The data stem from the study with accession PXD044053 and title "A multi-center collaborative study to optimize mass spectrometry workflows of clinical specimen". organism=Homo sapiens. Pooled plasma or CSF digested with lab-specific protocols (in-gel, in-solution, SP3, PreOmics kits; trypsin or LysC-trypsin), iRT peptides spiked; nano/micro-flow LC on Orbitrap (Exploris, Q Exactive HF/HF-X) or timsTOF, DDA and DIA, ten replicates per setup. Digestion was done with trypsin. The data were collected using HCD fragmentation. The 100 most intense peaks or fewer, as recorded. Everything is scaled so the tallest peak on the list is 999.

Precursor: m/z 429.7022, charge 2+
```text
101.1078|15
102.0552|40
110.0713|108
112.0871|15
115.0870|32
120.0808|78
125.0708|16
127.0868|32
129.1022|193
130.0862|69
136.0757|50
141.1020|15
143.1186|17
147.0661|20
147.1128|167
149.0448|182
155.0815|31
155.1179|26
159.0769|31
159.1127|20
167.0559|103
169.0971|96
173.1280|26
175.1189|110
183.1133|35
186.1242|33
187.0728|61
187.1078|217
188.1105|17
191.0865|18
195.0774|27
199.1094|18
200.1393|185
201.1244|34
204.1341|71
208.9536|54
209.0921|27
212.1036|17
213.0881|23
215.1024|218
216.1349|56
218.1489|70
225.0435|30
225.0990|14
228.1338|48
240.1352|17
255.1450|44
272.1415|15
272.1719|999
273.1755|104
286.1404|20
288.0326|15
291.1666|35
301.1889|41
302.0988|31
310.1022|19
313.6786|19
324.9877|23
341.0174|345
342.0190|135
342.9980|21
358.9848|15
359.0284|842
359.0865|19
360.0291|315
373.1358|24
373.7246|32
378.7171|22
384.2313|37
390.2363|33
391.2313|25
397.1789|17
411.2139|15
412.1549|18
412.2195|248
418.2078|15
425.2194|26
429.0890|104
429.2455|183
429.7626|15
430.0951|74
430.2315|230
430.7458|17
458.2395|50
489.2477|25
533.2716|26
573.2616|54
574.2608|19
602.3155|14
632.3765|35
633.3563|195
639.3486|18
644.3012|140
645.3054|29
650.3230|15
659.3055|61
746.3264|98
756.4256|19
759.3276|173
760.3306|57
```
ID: VDADADPR, almost certain, 99%
PTMs: none
Calculated mass: 857.3879 Da
Share of listed intensity explained: 29%
Bond coverage: 6 of 7
Protein match: Monocyte differentiation antigen CD14 (CD14, P08571)
Protein's organism: Homo sapiens
Precursor neutral mass: 857.390 Da
Stretches of unproven order: A5-D6
Marked peaks: 272.1719 (y2) | 215.1024 (b2) | 187.1078 (a2) | 759.3276 (y7) | 644.3012 (y6) | 175.1189 (y1) | 273.1755 (y2 isotope) | 760.3306 (y7 isotope) | 573.2616 (y5) | 458.2395 (y4) | 255.1450 (y2-NH3) | 302.0988 (int(DAD)) | 645.3054 (y6 isotope) | 373.1358 (int(DADA)) | 286.1404 (b3) | 574.2608 (y5 isotope) | 188.1105 (a2 isotope) | 112.0871 (imm. R-NH3)